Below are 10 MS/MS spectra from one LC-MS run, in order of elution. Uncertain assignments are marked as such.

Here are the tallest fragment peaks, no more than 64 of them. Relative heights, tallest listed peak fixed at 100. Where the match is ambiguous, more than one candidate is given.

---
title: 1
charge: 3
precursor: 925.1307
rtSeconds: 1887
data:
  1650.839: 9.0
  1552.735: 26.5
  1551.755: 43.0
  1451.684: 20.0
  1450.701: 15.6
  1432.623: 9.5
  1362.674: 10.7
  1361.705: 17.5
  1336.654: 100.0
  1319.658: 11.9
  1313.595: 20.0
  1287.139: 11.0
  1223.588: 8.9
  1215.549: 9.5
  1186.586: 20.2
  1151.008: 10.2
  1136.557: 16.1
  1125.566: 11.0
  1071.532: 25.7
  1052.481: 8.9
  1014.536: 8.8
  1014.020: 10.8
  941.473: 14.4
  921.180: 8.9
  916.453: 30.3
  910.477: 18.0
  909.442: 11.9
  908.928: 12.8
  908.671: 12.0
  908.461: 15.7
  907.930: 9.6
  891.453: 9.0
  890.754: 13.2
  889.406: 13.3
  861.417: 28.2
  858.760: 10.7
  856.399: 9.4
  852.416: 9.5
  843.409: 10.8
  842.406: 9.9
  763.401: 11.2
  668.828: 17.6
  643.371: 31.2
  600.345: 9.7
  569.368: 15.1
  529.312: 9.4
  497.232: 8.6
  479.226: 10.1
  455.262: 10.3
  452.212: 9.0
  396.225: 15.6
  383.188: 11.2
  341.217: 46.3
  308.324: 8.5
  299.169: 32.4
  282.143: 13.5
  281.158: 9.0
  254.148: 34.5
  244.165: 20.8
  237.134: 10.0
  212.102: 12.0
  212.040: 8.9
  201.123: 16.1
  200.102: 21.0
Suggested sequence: VTAETEN[Deamidated]GKTVTVKEDQVMQQNPPK as its M+1 isotope [probable]
Ions assigned:
b2: 201.123
y2: 244.165
b3-H2O: 254.148
y3: 341.217
b4-H2O: 383.188
y4: 455.262
y7: 842.406
b16-H2O 2+: 843.409
b16 2+: 852.416
b17-NH3 2+: 907.930
b17 2+: 916.453
y8: 941.473
y18 2+: 1014.020
y19 2+: 1071.532
y21 2+: 1186.586
y11: 1313.595

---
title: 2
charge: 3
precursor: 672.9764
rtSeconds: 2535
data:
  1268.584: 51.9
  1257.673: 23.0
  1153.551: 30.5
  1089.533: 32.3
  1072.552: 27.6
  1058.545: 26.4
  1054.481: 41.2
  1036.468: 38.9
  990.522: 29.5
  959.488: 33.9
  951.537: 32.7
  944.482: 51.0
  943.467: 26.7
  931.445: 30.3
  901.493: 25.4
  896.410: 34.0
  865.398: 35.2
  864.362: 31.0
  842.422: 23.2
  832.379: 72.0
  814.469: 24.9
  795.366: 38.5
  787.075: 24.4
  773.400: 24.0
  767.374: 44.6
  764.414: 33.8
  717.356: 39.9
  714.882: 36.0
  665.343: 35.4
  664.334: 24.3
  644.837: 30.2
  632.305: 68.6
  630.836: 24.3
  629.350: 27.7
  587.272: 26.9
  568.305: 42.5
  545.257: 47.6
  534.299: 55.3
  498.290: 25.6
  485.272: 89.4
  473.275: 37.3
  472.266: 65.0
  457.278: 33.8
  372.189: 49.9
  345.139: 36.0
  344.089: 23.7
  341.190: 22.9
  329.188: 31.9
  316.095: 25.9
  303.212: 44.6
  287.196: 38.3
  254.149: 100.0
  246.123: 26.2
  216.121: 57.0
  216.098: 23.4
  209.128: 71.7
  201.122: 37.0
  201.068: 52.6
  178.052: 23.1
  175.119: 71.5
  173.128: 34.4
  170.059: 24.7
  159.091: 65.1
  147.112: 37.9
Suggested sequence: no reliable match

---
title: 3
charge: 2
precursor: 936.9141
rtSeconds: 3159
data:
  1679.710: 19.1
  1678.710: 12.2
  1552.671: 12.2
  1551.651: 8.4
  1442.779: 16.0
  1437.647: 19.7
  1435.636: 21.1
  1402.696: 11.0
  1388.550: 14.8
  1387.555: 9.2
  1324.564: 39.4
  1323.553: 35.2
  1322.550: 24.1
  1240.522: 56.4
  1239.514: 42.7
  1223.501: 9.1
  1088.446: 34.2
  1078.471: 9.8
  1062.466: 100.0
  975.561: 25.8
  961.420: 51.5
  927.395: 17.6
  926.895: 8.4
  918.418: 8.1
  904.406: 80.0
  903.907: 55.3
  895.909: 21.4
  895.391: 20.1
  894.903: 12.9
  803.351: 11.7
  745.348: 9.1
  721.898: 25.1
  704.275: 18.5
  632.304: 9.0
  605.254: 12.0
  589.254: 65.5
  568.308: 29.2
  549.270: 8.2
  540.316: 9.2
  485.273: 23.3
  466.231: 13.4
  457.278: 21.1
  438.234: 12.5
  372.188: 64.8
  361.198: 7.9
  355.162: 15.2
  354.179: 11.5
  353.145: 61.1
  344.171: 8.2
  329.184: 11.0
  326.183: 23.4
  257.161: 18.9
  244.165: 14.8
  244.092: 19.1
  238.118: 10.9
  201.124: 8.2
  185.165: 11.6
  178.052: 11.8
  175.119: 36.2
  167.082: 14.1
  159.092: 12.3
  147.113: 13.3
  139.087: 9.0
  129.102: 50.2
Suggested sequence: unknown

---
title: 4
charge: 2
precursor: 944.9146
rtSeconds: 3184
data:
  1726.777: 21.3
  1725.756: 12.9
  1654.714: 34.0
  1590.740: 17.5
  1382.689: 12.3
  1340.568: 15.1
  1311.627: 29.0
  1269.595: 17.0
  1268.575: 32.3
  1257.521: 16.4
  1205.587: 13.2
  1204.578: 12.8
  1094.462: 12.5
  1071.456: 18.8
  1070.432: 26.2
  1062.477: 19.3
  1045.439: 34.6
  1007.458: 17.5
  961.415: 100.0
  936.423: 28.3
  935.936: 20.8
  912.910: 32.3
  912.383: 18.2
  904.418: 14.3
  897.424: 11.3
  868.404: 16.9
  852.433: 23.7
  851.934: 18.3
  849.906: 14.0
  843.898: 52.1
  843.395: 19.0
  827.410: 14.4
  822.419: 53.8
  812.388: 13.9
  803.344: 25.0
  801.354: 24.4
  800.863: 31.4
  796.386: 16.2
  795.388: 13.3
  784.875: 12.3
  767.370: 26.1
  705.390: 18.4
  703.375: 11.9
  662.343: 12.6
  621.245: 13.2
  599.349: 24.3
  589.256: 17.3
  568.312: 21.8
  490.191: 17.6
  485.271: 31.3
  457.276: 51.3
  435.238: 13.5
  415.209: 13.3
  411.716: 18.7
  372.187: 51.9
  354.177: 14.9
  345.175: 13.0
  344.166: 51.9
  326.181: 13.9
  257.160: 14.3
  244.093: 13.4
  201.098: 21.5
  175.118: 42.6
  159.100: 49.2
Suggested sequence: KGADIM[Oxidation]YTGTVDC[Nethylmaleimide]W[Dioxidation]R [unlikely]
Ions assigned:
y1: 175.118
b3: 257.160
b4-H2O: 354.177
b4: 372.187
a5: 457.276
b5: 485.271
b6-CH4SO: 568.312
y3: 621.245
p-CH4SO 2+: 912.910
y8: 1094.462
b12-CH4SO: 1204.578
b12-CH4SO isotope: 1205.587
y9: 1257.521
b12: 1268.575

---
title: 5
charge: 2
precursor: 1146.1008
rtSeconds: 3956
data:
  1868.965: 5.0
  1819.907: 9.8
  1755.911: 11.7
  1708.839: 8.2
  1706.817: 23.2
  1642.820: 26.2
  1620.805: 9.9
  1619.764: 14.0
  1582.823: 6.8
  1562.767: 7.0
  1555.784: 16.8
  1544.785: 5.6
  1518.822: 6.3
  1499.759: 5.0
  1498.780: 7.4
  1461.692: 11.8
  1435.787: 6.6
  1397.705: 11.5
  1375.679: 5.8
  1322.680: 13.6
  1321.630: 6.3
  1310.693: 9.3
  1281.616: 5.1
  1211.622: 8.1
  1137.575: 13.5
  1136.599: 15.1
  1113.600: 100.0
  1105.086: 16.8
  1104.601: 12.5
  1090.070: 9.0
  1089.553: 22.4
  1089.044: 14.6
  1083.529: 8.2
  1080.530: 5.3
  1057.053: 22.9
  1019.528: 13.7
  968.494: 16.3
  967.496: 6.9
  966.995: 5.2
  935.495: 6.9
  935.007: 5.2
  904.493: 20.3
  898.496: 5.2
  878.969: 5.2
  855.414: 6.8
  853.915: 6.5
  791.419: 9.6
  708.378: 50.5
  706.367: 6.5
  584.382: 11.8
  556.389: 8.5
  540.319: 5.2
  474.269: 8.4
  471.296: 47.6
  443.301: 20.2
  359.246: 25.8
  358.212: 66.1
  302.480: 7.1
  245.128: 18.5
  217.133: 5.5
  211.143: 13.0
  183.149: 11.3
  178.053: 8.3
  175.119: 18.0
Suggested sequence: IPFLLSGTSYKDLM[Oxidation]PHDLAR as its M+1 isotope [confident]
Ions assigned:
y1: 175.119
a2: 183.149
b2: 211.143
PF-CO internal: 217.133
PF internal: 245.128
b3: 358.212
y3: 359.246
a4: 443.301
b4: 471.296
y4: 474.269
a5: 556.389
b5: 584.382
y6: 708.378
y7-CH4SO: 791.419
y15 2+: 853.915
y7: 855.414
b9-H2O: 898.496
y17 2+: 966.995
y17 2+ isotope: 967.496
y8: 968.494
y9-CH4SO: 1019.528
y19-CH4SO 2+: 1057.053
y19-NH3 2+: 1080.530
y9: 1083.529
y19 2+: 1089.044
y19 2+ isotope: 1089.553
p-CH4SO 2+: 1113.600
p-H2O 2+: 1136.599
y10: 1211.622
y11-CH4SO: 1310.693
b12: 1322.680
b13: 1435.787
y12: 1461.692
b14-CH4SO: 1518.822
y14-CH4SO: 1555.784
y13: 1562.767
b14: 1582.823
y14: 1619.764
y15-CH4SO: 1642.820
y15: 1706.817
y16-CH4SO: 1755.911
y16: 1819.907

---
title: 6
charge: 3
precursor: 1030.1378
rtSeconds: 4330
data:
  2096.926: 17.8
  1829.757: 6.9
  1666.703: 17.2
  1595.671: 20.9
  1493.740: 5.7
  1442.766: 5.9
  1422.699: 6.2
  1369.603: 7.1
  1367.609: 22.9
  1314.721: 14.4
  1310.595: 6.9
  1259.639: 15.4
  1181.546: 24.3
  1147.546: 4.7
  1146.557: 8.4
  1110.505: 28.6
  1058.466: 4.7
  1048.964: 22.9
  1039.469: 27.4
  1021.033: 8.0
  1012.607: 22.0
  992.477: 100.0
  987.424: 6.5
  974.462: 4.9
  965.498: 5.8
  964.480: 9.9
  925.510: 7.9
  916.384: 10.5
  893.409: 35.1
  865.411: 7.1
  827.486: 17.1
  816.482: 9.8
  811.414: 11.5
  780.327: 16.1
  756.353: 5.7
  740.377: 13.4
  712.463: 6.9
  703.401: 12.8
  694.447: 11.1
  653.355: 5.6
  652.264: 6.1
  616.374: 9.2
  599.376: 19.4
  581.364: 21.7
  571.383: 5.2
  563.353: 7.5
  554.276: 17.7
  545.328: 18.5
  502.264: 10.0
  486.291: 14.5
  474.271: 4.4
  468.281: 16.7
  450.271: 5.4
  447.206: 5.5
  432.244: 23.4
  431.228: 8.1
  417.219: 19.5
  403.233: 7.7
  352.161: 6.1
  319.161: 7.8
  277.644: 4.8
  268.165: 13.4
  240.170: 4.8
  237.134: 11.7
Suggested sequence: HVN[Deamidated]GQDQIVPGLYAC[Nethylmaleimide]GEAAC[Nethylmaleimide]ASVHGANR [confident]
Ions assigned:
b2: 237.134
PGL internal: 268.165
y5 2+: 277.644
b3: 352.161
y4: 417.219
PGLY internal: 431.228
b8 2+: 447.206
PGLYA internal: 502.264
y5: 554.276
b6: 652.264
y7: 740.377
b7: 780.327
y8: 811.414
a8: 865.411
b8: 893.409
a9: 964.480
b9-H2O: 974.462
b9: 992.477
y9: 1039.469
y19 2+: 1048.964
y10: 1110.505
b11: 1146.557
y11: 1181.546
b12: 1259.639
y12: 1310.595
y13: 1367.609
b13: 1422.699
b14: 1493.740
y14: 1595.671
y15: 1666.703
y16: 1829.757
y19: 2096.926

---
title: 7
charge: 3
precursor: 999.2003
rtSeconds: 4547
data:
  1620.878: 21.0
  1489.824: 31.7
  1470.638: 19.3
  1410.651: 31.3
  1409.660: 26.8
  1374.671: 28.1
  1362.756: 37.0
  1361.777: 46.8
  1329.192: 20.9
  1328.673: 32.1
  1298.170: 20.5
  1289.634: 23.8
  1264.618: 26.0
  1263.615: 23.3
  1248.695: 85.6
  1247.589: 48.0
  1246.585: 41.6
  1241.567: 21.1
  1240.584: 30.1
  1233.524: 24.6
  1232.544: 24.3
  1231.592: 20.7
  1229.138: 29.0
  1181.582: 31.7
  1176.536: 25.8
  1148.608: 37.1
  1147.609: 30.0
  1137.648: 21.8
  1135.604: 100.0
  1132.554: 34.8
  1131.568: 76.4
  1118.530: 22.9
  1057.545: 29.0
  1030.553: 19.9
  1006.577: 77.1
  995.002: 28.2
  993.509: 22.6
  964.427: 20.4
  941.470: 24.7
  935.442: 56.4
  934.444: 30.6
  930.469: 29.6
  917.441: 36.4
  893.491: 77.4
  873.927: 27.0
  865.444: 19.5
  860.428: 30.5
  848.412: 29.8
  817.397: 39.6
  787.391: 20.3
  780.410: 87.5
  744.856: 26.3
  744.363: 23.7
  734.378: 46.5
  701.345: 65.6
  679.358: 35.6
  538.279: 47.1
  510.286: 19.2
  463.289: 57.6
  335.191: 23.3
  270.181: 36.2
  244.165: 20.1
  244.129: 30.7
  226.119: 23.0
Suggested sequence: VIGMHYFSPVDKMQLLEIITTDKTSK as its M+1 isotope [confident]
Ions assigned:
DK internal: 244.129
b3: 270.181
y3: 335.191
y4: 463.289
a5: 510.286
b5: 538.279
y6: 679.358
b6: 701.345
b13-H2O 2+: 744.363
b13-NH3 2+: 744.856
y7: 780.410
b14 2+: 817.397
b7: 848.412
b15 2+: 873.927
y8: 893.491
b8-H2O: 917.441
b16 2+: 930.469
b8: 935.442
b17 2+: 995.002
y9: 1006.577
y18 2+: 1030.553
b10: 1131.568
y10: 1135.604
y20 2+: 1147.609
y21 2+: 1229.138
b11: 1246.585
b11 isotope: 1247.589
y11: 1248.695
y12: 1361.777
b12: 1374.671
y13: 1489.824
y14: 1620.878

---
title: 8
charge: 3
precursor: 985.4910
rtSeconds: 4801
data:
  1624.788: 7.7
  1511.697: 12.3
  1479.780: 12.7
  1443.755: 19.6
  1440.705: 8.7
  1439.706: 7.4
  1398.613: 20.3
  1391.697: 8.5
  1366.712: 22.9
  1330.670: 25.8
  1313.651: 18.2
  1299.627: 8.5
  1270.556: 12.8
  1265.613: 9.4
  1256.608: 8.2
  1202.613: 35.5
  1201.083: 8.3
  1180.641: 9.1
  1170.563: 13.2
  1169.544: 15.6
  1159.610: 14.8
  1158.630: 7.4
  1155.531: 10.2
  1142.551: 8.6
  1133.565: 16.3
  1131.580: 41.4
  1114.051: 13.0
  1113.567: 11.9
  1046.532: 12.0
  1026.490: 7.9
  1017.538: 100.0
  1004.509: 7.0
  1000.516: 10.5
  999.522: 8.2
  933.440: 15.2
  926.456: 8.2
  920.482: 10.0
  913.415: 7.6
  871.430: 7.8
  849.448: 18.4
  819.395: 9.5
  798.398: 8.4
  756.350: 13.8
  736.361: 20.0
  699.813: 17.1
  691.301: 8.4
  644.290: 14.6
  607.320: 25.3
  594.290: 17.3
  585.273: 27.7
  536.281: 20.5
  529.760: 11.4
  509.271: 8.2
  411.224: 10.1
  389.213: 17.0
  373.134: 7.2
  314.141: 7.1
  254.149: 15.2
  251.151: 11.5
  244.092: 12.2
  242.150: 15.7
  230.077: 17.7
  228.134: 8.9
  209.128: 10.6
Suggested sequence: DNPNAN[Deamidated]KGTLEDQIIQANPALEAFGNAK [possible]; alternatively DNPN[Deamidated]ANKGTLEDQIIQANPALEAFGNAK [possible]
The doubt is over which residue is modified.
Ions assigned (first sequence):
b2: 230.077
QI internal: 242.150
DQ internal: 244.092
EDQ internal: 373.134
y4: 389.213
PALE internal: 411.224
y10 2+: 509.271
y5: 536.281
y6: 607.320
b13-NH3 2+: 691.301
b13 2+: 699.813
y7: 736.361
b14 2+: 756.350
y8: 849.448
b9: 913.415
y9: 920.482
y10-H2O: 999.522
y10-NH3: 1000.516
y10: 1017.538
b10: 1026.490
y11-H2O: 1113.567
y11: 1131.580
b11: 1155.531
b23-H2O 2+: 1201.083
y12: 1202.613
b12: 1270.556
y13-NH3: 1313.651
y13: 1330.670
b13: 1398.613
y14: 1443.755
b14: 1511.697
b15: 1624.788

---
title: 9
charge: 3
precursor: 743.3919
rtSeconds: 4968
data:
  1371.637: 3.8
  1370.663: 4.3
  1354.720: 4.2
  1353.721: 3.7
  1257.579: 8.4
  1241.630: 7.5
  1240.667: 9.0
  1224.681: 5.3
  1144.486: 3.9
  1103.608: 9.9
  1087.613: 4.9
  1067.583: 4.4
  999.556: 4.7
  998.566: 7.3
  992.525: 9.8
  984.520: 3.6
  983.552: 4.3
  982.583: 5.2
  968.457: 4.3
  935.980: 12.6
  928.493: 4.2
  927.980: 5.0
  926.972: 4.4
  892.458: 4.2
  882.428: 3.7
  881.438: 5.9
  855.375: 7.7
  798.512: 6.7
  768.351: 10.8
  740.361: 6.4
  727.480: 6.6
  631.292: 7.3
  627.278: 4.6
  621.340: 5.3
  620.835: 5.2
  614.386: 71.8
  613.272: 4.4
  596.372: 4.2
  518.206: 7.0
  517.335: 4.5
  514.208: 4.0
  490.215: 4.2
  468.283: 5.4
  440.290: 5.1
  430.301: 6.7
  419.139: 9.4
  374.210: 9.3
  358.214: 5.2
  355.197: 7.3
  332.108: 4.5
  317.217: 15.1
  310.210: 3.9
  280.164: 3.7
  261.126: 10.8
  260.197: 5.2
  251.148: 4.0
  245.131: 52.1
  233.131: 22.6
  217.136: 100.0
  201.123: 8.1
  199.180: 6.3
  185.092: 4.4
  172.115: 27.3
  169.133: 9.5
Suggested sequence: MLISSEDVLHSW[Dioxidation]AIPSLGLK [probable]
Ions assigned:
PS internal: 185.092
IS internal: 201.123
a2: 217.136
b2: 245.131
LH internal: 251.148
y2: 260.197
y3: 317.217
SED internal: 332.108
PSLG internal: 355.197
b3: 358.214
SSED internal: 419.139
y4: 430.301
PSLGL internal: 468.283
y5: 517.335
y6-H2O: 596.372
y6: 614.386
y11 2+: 620.835
y11 2+ isotope: 621.340
y8: 798.512
y16 2+: 892.458
y17-H2O 2+: 926.972
y17 2+: 935.980
y18 2+: 992.525
y9-H2O: 998.566
y9-NH3: 999.556
y10: 1103.608
y11: 1240.667

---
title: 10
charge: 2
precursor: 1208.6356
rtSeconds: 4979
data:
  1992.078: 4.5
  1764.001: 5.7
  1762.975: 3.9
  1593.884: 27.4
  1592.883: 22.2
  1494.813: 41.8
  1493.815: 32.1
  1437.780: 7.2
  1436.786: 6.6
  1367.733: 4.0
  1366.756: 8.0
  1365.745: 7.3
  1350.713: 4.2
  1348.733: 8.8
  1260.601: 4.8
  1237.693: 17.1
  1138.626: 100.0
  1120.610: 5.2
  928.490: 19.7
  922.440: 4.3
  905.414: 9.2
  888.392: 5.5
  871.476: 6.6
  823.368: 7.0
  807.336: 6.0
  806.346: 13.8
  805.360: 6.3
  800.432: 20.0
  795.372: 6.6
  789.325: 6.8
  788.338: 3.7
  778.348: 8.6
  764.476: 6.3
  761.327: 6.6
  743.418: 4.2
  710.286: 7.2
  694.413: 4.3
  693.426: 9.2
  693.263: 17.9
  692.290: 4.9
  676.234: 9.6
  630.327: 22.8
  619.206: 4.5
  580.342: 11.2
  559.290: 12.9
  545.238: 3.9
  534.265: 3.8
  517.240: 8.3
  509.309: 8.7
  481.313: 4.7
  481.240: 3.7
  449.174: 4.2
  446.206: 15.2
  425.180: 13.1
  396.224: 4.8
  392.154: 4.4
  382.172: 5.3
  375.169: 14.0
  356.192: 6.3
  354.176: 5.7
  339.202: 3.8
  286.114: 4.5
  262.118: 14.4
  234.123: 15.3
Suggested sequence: NFYGGNGIVGAQVPLGAGIALAC[Nethylmaleimide]K as its M+1 isotope [confident]
Ions assigned:
a2: 234.123
b2: 262.118
GGNG internal: 286.114
PLGA internal: 339.202
VGAQ internal: 356.192
y2: 375.169
YGGN internal: 392.154
AQVP internal: 396.224
b3: 425.180
y3: 446.206
PLGAGI internal: 509.309
y4: 559.290
y5: 630.327
b7-NH3: 693.263
b7: 710.286
y6: 743.418
a8: 795.372
y7: 800.432
b8-H2O: 805.360
b8-NH3: 806.346
b8: 823.368
y8: 871.476
b9-NH3: 905.414
b9: 922.440
y9: 928.490
y11: 1138.626
y12: 1237.693
b13-NH3: 1260.601
y13-NH3: 1348.733
y13: 1365.745
y13 isotope: 1366.756
y14: 1436.786
y14 isotope: 1437.780
y15: 1493.815
y15 isotope: 1494.813
y16: 1592.883
y16 isotope: 1593.884
y18: 1762.975

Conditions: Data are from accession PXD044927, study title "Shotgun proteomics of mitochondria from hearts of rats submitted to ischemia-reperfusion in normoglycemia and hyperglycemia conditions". Biological source: Rattus norvegicus. The proteins were cleaved with trypsin. What were the spectra measured on? Q Exactive HF.